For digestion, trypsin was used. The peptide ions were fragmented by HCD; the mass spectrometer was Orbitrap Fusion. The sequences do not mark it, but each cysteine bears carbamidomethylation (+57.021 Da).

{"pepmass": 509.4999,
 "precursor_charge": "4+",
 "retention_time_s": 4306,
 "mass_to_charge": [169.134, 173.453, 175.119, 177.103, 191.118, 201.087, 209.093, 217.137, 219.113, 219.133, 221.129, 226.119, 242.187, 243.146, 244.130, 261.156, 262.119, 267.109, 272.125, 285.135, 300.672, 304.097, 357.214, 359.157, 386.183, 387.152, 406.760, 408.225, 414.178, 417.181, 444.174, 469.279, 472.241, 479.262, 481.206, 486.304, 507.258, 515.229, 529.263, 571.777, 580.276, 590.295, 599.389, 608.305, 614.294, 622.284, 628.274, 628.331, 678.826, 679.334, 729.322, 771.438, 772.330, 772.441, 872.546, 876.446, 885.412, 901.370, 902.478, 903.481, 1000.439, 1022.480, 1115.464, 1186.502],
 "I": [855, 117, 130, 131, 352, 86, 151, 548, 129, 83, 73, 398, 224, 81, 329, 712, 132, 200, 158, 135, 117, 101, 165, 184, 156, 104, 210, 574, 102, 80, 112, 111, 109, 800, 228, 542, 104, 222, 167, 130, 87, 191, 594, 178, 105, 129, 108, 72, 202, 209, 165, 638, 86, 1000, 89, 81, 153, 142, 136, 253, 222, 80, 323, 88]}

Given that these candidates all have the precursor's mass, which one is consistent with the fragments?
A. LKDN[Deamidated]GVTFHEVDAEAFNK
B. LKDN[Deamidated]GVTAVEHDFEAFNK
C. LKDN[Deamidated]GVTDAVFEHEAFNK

Answer: A, LKDN[Deamidated]GVTFHEVDAEAFNK.

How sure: very strong
Peak identities:
y2	261.16
y3	408.23
y4	479.26
y5	608.31
y9	1022.48
y10^2	580.28
b2	242.19
b3	357.21
b4	472.24
b5	529.26
b6	628.33
b8	876.45
b9^2	507.26
b10^2	571.78
b12^2	678.83
y2-18	243.15
y2-17	244.13
y5-18	590.30
int. N[Deamidated]GV	272.13
int. KDN[Deamidated]	359.16
int. TFH	386.18
int. DN[Deamidated]GV	387.15
int. FHE	414.18
int. HEVD	481.21
int. TFHE	515.23
b12^2+i	679.33